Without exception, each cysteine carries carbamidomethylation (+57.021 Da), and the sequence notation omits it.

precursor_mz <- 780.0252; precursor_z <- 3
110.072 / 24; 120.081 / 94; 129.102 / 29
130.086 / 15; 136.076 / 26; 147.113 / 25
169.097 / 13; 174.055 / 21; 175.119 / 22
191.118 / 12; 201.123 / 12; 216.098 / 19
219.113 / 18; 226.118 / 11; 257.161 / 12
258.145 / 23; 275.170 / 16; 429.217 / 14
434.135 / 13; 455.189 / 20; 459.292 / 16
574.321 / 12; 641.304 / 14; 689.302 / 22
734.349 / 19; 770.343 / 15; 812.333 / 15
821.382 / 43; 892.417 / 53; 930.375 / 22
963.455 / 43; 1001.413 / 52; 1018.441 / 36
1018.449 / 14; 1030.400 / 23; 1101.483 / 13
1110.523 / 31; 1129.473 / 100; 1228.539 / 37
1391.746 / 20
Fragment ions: H immonium = 110.07, F immonium = 120.08, y1-H2O = 129.10, y1-NH3 = 130.09, y1 = 147.11, int. FA-CO = 191.12, int. FA = 219.11, y2-H2O = 257.16, y2-NH3 = 258.15, y2 = 275.17, int. ASCD = 434.14, y4 = 459.29, y5 = 574.32, b5 = 641.30, y6 = 734.35, b6 = 770.34, y7 = 821.38, y8 = 892.42, b7 = 930.38, y9 = 963.46, b8 = 1001.41, a9 = 1101.48, y10 = 1110.52, b9 = 1129.47, b10 = 1228.54
Interpretation: VW(diox)SVHECAQVFAASCDALQK
Chance of being right: 85%
Competing matches: another sequence or form - 15%
Modifications: dioxidation on W2; Formula: C100H152N28O33S2; Precursor mass error: +0.8 ppm; Explained intensity: 72%; Cleavages seen: 14 of 19; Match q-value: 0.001; Source protein: SUMO-activating enzyme subunit (LOC118272617, A0A2H1V9X0); Location: 306-325; Observed mass: 2337.054 Da; Stretches of unproven order: V1-H5, A17-L18

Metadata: The study's record names Spodoptera frugiperda and Trichoplusia ni. Experimental condition: strain: Sf21; material: cells; extract: tryptic peptides, high pH reversed-phase prefractionated; method: MaxQuant Andromeda peak list, HCD FTMS. Digest: trypsin. Fragment m/z values are singly charged equivalents where a charge could be assigned, and as recorded otherwise.